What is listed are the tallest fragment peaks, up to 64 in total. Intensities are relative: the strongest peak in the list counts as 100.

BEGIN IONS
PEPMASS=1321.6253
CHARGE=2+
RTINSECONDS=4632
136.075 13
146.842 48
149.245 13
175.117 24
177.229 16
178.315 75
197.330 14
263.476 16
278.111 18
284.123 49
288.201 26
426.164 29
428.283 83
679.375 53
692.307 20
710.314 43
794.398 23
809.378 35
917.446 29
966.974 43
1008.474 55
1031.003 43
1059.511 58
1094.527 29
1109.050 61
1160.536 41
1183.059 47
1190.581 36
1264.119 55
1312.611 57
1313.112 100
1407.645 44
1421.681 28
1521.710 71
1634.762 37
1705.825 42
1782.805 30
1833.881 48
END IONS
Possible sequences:
- DFYVGGAVQAINSPEHYDYVELR (prob. 0.99)
Formula: C120H172N30O38; Theoretical neutral mass: 2641.2449 Da; Residues the ladder does not order: G6-A7, S13-E15, H16-Y17, Y19-E21
Fragment annotation: 175.117 y1; 288.201 y2; 679.375 y5; 794.398 y6; 1094.527 y8; 1407.645 y11; 1521.710 y12; 1634.762 y13; 1705.825 y14; 1833.881 y15; 917.446 y15(2+); 966.974 y16(2+); 1031.003 y18(2+); 1059.511 y19(2+); 1109.050 y20(2+); 1190.581 y21(2+); 1264.119 y22(2+); 426.164 b3; 710.314 b7; 809.378 b8; 1008.474 b10; 692.307 b7-18; 1312.611 p-18(2+); 1313.112 p-17(2+); 136.075 imm(Y)

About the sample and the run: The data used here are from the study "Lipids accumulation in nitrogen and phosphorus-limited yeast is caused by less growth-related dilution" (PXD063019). Species in the dataset: Yarrowia lipolytica and Rhodotorula toruloides. Sample conditions: strain: IFO0880; material: cells; method: label-free data-dependent acquisition, Orbitrap Fusion Lumos. Digest: trypsin. Fragmentation type: HCD.